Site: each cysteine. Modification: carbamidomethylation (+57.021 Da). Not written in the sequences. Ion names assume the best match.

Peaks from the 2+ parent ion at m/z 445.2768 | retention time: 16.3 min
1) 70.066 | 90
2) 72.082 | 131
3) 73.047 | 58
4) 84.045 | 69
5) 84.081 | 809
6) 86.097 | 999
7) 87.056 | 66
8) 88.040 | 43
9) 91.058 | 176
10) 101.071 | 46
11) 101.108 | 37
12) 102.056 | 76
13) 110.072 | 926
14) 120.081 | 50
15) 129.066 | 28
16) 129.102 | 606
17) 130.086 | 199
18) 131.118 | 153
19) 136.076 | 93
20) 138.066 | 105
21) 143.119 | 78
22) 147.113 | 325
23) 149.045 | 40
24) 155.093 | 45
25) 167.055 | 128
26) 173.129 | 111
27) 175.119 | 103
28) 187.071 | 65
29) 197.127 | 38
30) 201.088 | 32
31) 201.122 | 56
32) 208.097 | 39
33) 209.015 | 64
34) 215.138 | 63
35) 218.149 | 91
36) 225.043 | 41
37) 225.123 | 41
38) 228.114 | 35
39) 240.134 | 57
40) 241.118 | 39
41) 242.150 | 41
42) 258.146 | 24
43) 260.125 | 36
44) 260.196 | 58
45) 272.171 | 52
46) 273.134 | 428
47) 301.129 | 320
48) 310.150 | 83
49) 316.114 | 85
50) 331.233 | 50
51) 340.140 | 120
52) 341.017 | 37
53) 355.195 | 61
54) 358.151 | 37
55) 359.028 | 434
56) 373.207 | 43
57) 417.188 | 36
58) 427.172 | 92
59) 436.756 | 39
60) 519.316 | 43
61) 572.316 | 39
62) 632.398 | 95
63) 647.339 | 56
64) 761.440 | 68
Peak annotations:
| m/z | ion |
|---|---|
| 147.113 | y1+ |
| 260.196 | y2+ |
| 331.233 | y3+ |
| 519.316 | y5+ |
| 632.398 | y6+ |
| 761.440 | y7+ |
| 258.146 | b2+ |
| 129.102 | y1-H2O+ |
| 130.086 | y1-NH3+ |
| 201.122 | y4-NH3++ |
| 240.134 | b2-H2O+ |
| 241.118 | b2-NH3+ |
| 101.108 | a1+ |
| 436.756 | precursor-NH3++ |
| 260.125 | int TSA |
| 373.207 | int LTSA |
| 84.045 | Imm-E-H2O |
| 84.081 | Imm-K-NH3 |
| 86.097 | Imm-L/I |
| 102.056 | Imm-E |
Possible identities: {"KELTSALK": 0.99}
Modified residues: none
Molecular formula: C39H72N10O13
Precursor mass error: +12.4 ppm
Matched intensity: 43%
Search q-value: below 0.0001
Protein match: Annexin (ANXA2, A0ABI8A2I2)
Taxon: Felis catus
Order taken from the database: T4-S5

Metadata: The material is from Felis catus. Enzymatic digestion was performed using trypsin. Setup: Q Exactive HF, HCD.